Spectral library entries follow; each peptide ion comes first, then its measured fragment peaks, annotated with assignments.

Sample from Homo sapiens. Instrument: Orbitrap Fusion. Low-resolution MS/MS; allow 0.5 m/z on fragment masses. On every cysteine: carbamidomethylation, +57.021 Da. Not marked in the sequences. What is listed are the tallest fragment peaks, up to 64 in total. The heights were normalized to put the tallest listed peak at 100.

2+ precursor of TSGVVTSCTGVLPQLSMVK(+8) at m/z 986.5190
185.14 19
199.10 11
201.09 11
212.08 10
226.08 19
228.10 24 b3-H2O
244.13 14
245.28 11
246.10 30 b3
299.12 12
300.13 10
309.14 10
317.14 34 a4
318.16 9
327.16 14 b4-H2O
339.23 11
345.17 41 b4
346.13 14
357.17 10
372.21 11
416.27 11 a5
426.22 21 b5-H2O
428.17 10
444.18 16 b5
472.24 22 y4
487.24 11
492.28 18
557.30 10
585.37 11 y5
627.27 11
656.28 16
810.44 100 y7
811.43 41 y7 M+1
812.45 11
901.65 13
903.53 15
904.46 13
923.54 34 y8
924.51 21 y8 M+1
925.49 11
980.65 22
1022.62 10 y9
1031.64 20
1032.52 17
1056.74 11
1079.59 26 y10
1080.62 13 y10 M+1
1113.68 9
1114.64 10
1180.63 25 y11
1181.66 12 y11 M+1
1203.55 13
1228.67 17
1276.54 16
1330.61 13
1340.64 18 y12
1341.60 15 y12 M+1
1427.63 28 y13
1428.66 27 y13 M+1
1528.70 31 y14
1529.70 30 y14 M+1
1530.69 14
1627.70 13 y15
1628.76 10 y15 M+1
Estimated confidence: 99%

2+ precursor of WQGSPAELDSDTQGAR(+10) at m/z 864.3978
159.08 63
160.03 6
169.04 7
170.03 27
185.05 14 y1
186.09 12
187.07 11
201.09 6
204.10 24
215.08 7
256.09 7 y2
257.05 7
270.10 8
298.11 44 b2-NH3
299.10 7
313.15 11 y3
315.13 30 b2
338.10 7
372.15 14 b3
397.19 11
412.17 6
424.20 9 y4-NH3
425.14 10
441.14 9 y4 or b4-H2O
442.19 11 b4-NH3
459.19 7 b4
542.22 30 y5
543.21 7 y5 M+1
544.92 7
600.37 10
610.27 11 b6-NH3
611.22 6
635.51 18 y12^2
657.40 6 y6
739.35 8 b7-NH3
744.28 32 y7
745.33 8 y7 M+1
750.35 9
847.41 6
855.58 7 precursor-H2O^2
859.34 33 y8
860.34 10 y8 M+1
972.43 45 y9
973.43 16 y9 M+1
1088.52 23
1089.48 12
1101.44 22 y10
1102.43 11 y10 M+1
1172.46 13 y11
1173.42 6 y11 M+1
1251.44 6 y12-H2O
1252.45 6
1268.55 6
1269.50 100 y12
1270.50 67 y12 M+1
1356.50 10 y13
1357.52 9 y13 M+1
1395.52 6 y14-H2O
1412.62 7
1413.55 72 y14
1414.53 48 y14 M+1
1415.51 7 b13
1524.52 12
1525.51 7
Estimated confidence: 99%

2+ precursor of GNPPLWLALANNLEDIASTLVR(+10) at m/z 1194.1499
183.07 7
185.06 10 y1
201.05 6
282.06 6
284.10 7 y2
300.17 6
308.12 16
309.15 5
325.12 7
366.17 6 b4
426.29 6
462.26 6 b5-NH3
466.24 8
494.25 12
495.21 7
579.36 7
581.32 6
585.31 9 y5
607.27 13
648.24 12 b6-NH3
649.33 8
656.38 14 y6
657.43 7 y6 M+1
665.22 10 b6
678.38 9
751.40 5 y7-H2O
761.34 9 b7-NH3
763.32 6
769.38 13 y7
770.45 8
778.46 7 b7
779.41 7
791.44 7
850.45 10
851.58 6
884.48 8 y8
962.64 6 b9
964.55 6
1013.60 9 y9
1051.53 23
1052.51 8
1061.52 7
1062.48 7
1100.65 11
1108.87 100 y20^2
1109.56 41 y10-NH3
1126.60 6 y10
1240.62 10 y11
1354.66 23 y12
1355.66 20 y12 M+1
1356.44 6
1425.71 30 y13
1426.66 23 y13 M+1
1427.73 10
1538.74 21 y14
1539.77 19 y14 M+1
1540.81 6
1609.81 26 y15
1610.74 27 y15 M+1
1611.76 13
1722.88 14 y16
1723.87 20
1908.87 7 y17
1909.88 8 y17 M+1
Estimated confidence: 99%

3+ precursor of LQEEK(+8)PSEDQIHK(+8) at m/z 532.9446
136.06 10
137.10 100 y1-H2O
155.04 14 y1
155.97 8
185.08 5
197.11 5
208.07 7
225.09 12 b2-NH3
226.08 7
230.14 5
234.19 6
235.06 5
241.07 6
242.13 15 b2
243.13 7
248.09 20
252.18 5
258.18 7
266.09 5
274.09 14 y2-H2O
292.16 18 y2
309.21 9
377.00 7
405.18 5 y3
429.16 6
481.22 8 y8^2
481.97 7
483.39 7
484.38 5
489.32 9
494.25 14
516.22 5
540.38 8 y9-H2O^2
549.33 9 y9^2
557.19 10
595.38 6
596.35 5
604.83 5 y10-H2O^2
623.28 5
642.42 5
648.26 6 y5
656.46 5
669.35 14 y11-H2O^2
670.26 14
671.26 5
678.66 7
680.33 16
681.35 8
724.57 8
725.38 6
733.61 17
734.36 12
777.34 5 y6
807.30 10
808.34 13
809.38 8
825.33 6
864.37 7 y7
943.48 11 y8-H2O
944.38 8 y8-H2O M+1
961.41 51 y8
962.39 28 y8 M+1
963.39 10
1175.40 5
Estimated confidence: 99%